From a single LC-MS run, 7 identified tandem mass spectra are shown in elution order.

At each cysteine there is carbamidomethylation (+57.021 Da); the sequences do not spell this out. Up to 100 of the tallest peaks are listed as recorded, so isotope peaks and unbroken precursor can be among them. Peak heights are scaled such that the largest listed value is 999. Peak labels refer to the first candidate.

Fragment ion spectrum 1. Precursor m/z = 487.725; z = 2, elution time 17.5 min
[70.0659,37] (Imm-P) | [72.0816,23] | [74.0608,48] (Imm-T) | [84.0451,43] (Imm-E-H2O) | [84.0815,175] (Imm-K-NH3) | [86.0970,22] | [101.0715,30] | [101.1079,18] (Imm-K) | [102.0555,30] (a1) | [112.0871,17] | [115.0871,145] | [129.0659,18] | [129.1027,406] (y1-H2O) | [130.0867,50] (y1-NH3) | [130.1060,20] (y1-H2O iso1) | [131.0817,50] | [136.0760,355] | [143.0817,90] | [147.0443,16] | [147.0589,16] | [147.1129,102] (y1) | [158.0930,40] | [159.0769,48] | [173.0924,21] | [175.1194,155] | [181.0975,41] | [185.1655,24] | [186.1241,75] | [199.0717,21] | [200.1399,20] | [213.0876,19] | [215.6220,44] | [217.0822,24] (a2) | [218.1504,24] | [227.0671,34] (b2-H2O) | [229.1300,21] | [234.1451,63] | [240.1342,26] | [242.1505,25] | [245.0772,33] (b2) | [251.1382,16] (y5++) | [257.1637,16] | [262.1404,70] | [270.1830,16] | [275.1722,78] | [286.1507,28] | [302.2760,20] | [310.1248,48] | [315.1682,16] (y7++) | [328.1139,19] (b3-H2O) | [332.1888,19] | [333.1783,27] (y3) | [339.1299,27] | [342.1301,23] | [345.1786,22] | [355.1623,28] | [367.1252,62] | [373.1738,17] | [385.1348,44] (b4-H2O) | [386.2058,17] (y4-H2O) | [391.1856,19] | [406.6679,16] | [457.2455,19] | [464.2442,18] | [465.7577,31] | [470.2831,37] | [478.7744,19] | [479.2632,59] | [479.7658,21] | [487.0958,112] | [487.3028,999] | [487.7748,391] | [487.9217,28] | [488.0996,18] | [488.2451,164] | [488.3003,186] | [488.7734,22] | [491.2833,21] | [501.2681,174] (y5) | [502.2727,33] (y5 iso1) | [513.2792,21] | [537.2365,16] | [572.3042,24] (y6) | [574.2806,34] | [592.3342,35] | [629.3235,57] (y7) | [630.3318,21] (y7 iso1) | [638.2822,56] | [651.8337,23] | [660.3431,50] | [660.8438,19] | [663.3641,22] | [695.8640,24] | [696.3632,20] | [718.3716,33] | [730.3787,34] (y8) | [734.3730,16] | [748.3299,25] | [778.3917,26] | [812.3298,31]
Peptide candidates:
- EDTGAPAGEK [very strong, 99%]
Another precursor seems to contribute: AAGKEVQDATKESK (3+, m/z 487.92): b2 143.0817, y2 234.1451, y4 491.2833, y5 592.3342, y6 663.3641, y7 778.3917

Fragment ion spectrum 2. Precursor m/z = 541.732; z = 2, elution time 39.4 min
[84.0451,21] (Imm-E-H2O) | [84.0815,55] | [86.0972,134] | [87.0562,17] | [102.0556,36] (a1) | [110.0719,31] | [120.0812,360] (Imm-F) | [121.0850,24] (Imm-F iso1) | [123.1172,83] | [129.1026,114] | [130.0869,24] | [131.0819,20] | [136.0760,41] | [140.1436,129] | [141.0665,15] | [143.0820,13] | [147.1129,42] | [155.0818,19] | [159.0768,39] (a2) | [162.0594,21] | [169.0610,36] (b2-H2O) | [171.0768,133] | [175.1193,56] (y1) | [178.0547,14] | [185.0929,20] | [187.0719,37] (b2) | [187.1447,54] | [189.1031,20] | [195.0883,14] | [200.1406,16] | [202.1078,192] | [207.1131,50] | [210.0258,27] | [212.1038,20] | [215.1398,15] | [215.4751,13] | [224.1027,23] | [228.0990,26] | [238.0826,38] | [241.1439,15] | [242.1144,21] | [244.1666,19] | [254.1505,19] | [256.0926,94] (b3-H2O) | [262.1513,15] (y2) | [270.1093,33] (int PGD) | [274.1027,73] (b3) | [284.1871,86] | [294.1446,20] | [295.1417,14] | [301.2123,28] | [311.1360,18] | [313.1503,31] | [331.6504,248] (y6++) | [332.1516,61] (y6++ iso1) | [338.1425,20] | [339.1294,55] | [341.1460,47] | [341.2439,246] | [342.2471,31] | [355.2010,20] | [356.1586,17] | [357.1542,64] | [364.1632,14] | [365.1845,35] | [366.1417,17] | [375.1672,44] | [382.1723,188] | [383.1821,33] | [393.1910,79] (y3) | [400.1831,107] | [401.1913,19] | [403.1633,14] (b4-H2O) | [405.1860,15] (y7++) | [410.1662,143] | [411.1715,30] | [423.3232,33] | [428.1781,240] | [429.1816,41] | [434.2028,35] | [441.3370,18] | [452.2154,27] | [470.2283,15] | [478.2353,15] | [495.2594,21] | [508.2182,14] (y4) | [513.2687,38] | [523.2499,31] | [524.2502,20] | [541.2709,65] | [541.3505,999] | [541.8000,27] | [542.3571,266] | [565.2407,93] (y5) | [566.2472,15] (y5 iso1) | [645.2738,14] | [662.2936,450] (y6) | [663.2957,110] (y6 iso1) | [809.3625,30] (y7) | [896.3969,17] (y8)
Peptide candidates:
- EGSFPGDMSR [very strong, 99%]

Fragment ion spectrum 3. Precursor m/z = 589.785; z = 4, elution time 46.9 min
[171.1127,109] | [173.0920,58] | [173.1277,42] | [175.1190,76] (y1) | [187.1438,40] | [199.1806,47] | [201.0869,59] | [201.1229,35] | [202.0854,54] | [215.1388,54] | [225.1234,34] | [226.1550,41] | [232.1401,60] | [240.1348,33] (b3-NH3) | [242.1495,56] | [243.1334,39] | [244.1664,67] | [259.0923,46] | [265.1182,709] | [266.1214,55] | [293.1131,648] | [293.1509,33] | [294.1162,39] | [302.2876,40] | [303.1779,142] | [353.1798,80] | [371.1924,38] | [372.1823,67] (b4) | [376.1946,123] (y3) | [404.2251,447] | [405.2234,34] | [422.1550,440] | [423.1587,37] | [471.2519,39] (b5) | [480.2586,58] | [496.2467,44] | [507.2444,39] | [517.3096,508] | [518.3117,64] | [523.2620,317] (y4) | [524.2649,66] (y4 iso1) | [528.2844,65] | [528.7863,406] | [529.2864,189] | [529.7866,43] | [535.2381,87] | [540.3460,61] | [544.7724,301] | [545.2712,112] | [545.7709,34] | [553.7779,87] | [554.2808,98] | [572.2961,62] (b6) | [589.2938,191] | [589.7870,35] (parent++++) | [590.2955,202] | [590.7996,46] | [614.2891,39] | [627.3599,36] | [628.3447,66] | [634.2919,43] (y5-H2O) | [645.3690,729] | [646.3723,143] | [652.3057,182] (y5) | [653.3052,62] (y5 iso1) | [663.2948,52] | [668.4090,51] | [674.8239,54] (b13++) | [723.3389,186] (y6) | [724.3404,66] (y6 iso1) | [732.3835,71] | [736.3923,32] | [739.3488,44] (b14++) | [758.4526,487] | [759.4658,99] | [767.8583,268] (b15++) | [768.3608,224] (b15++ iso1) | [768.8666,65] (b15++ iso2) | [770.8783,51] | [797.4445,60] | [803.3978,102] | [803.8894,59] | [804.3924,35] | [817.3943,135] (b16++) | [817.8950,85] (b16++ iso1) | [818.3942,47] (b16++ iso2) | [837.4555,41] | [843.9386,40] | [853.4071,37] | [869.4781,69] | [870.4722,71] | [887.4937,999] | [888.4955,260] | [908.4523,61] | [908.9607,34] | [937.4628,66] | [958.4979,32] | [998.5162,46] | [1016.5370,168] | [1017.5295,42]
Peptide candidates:
- KAGDVTYADVRGDEGVAEFSNR [very strong, 99%]

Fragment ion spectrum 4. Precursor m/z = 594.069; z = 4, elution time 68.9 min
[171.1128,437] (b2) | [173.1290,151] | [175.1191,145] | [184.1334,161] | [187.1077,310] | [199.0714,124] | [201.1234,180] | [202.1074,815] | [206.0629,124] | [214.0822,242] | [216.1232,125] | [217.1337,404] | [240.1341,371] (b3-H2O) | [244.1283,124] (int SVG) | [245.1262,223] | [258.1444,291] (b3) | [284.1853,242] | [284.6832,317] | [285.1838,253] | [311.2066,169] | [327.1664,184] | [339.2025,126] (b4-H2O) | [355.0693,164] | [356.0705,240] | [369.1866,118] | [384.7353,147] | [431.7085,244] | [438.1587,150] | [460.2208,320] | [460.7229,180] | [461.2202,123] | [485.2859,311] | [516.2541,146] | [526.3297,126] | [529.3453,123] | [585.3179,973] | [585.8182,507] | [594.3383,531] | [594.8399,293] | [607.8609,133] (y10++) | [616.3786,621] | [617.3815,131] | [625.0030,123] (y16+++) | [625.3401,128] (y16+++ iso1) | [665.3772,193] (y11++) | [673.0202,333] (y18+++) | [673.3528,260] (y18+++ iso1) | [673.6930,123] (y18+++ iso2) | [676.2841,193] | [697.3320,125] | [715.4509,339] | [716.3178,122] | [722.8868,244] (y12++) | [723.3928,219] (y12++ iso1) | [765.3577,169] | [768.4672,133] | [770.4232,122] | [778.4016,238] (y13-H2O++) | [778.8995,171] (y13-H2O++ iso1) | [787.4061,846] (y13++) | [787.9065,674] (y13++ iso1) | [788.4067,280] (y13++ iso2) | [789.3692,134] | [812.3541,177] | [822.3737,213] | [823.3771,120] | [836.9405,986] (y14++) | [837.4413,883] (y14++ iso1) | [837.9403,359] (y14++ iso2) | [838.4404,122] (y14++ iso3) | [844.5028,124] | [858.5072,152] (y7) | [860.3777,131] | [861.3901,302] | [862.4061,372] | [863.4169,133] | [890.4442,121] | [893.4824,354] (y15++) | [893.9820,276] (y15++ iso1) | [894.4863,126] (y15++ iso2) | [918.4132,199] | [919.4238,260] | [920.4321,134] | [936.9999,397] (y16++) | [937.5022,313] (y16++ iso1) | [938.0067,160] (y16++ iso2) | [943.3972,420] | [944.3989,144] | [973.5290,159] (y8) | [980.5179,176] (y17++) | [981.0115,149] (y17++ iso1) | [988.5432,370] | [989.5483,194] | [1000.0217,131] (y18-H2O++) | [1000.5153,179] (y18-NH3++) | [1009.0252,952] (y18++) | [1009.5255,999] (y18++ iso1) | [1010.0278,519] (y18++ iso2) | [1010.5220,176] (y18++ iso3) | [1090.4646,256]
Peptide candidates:
- GLSVGSSLVEDDKLDLARELEK [very strong, 99%]

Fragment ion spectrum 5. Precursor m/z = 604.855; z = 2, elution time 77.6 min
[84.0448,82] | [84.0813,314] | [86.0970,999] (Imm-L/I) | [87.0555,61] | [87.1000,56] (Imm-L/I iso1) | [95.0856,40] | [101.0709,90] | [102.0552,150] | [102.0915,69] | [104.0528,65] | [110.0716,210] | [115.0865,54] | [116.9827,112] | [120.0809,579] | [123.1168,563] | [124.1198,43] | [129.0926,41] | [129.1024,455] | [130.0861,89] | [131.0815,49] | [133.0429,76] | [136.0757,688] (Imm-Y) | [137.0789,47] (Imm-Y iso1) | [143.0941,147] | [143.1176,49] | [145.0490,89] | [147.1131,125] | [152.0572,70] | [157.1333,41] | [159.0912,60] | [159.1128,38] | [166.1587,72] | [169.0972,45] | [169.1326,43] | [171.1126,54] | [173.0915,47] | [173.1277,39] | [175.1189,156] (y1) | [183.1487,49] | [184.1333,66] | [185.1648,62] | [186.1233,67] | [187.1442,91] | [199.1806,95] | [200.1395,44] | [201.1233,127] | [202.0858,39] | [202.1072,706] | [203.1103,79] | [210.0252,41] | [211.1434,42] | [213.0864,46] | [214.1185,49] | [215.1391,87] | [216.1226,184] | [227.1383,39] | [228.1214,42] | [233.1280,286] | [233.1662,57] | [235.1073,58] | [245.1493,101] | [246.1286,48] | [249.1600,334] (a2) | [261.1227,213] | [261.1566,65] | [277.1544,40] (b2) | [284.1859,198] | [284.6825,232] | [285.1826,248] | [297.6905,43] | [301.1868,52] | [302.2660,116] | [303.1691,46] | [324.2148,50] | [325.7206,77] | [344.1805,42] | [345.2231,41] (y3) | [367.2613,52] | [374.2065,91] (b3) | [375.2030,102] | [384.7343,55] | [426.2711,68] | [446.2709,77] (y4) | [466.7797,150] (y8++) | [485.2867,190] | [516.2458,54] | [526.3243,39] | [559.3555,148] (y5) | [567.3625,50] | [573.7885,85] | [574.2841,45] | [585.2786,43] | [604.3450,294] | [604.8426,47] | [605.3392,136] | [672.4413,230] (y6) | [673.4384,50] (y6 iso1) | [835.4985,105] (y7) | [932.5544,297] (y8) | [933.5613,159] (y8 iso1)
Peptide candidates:
- YLPYLITGLR [very strong, 99%]

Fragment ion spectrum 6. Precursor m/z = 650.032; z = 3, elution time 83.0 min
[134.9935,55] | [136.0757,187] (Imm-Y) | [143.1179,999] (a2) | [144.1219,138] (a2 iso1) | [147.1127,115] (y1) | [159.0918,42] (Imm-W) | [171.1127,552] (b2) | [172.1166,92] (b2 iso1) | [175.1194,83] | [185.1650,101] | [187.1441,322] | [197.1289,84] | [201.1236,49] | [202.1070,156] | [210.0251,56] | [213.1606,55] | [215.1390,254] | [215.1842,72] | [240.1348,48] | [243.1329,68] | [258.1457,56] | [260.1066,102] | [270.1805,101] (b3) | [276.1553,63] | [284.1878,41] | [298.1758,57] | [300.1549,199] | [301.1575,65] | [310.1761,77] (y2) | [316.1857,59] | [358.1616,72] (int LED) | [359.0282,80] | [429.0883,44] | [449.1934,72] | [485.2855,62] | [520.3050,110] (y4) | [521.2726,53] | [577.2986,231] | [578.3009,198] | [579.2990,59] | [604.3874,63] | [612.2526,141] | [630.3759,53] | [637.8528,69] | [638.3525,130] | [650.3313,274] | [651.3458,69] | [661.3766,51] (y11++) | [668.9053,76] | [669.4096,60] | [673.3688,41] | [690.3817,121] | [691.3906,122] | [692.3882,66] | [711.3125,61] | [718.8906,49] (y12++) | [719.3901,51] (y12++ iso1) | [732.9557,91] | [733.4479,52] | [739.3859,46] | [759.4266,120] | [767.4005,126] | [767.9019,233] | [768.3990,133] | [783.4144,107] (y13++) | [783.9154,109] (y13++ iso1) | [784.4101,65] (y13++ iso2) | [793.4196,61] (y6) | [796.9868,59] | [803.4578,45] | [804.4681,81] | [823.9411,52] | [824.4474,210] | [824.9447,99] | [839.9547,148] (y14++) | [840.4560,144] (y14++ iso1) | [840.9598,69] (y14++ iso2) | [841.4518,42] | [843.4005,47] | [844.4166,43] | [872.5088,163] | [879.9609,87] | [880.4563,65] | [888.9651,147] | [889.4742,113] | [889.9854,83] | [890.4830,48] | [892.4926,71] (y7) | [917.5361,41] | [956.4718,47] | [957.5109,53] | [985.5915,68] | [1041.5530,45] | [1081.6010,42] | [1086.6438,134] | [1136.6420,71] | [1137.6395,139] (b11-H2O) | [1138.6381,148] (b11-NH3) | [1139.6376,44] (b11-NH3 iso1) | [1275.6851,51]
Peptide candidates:
- GLVLEDLSTKVSWPLYK [very strong, 99%]
Another precursor seems to contribute: TLTLLEAAELVK (2+, m/z 650.89): b2 215.1390, b3 316.1857, y6 630.3759, y7 759.4266, y8 872.5088, y9 985.5915, y10 1086.6438

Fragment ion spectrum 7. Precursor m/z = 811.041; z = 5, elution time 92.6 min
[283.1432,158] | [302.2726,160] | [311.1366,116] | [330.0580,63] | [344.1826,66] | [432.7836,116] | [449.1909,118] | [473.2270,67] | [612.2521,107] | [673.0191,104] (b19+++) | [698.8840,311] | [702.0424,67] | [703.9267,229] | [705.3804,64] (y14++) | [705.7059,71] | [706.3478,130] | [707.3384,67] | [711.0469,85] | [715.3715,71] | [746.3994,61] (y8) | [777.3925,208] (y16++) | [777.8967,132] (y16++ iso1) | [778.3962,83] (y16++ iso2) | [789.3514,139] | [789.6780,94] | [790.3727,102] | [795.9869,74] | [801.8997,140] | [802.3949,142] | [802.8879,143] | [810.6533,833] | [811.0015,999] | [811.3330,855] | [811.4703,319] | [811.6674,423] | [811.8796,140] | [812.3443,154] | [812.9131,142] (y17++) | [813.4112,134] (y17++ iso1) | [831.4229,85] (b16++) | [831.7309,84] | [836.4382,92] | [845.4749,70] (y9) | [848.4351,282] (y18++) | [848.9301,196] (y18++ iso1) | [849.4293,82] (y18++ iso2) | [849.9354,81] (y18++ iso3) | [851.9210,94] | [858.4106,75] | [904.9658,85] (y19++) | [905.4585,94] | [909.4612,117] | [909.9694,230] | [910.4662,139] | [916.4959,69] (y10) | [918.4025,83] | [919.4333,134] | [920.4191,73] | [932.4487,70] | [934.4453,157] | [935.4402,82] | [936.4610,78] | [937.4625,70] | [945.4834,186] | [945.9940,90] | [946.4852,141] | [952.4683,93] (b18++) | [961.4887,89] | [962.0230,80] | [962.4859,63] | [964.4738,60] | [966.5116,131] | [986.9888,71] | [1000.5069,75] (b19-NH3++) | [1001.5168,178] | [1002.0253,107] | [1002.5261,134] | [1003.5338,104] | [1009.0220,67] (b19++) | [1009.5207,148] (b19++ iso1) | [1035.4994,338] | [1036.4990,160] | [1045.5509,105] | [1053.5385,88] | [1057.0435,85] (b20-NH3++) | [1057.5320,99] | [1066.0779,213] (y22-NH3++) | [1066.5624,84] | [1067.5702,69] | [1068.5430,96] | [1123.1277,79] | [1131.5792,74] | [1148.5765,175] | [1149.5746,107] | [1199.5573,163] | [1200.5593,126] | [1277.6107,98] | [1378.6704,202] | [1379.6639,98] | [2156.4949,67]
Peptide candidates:
- QGTLKGGYVAKKEEGDLELIILAAGSEVQHAVAAADTLGK [strong, 90%]

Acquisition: Source species: Ectocarpus siliculosus. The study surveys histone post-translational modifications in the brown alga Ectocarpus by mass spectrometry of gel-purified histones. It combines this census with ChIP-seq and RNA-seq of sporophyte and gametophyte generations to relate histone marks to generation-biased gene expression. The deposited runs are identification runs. Sample details: strain: Ec32; material: histones from isolated nuclei; extract: acid-extracted histones, SDS-PAGE gel band, protease digest. Proteolysis: trypsin. The peptide ions were fragmented by HCD; the mass spectrometer was Q Exactive HF-X.